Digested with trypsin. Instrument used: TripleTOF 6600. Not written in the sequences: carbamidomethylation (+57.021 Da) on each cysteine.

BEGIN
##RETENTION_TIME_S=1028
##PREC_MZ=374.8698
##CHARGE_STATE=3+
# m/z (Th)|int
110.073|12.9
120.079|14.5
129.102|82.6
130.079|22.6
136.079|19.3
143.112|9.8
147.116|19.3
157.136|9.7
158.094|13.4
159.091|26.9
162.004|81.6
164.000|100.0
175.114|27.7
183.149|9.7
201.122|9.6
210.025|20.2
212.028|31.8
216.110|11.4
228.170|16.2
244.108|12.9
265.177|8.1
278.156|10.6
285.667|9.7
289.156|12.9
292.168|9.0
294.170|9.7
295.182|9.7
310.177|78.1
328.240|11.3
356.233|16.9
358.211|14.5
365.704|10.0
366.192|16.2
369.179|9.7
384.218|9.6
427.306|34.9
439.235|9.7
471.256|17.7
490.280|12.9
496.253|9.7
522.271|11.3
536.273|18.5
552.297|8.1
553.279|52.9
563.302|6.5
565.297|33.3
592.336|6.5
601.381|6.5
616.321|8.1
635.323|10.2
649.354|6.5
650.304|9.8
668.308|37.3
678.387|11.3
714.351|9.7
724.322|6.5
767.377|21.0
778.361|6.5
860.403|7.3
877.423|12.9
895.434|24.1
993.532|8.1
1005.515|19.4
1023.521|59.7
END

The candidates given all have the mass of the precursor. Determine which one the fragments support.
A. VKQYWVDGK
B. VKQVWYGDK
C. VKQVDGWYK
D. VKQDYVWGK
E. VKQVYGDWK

The answer is VKQVDGWYK, option C. Count of matched b and y ions: 5 for A, 6 for B, 10 for C, 6 for D and 6 for E.

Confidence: 99%
Peak annotations:
310.177  y(2)
496.253  y(3)
553.279  y(4)
668.308  y(5)
767.377  y(6)
895.434  y(7)
1023.521  y(8)
228.170  b(2)
356.233  b(3)
285.667  b(5)^2
129.102  y(1)-H2O
292.168  y(2)-H2O
650.304  y(5)-H2O
877.423  y(7)-H2O
1005.515  y(8)-H2O
328.240  a(3)
471.256  int(KQVD)
159.091  W immonium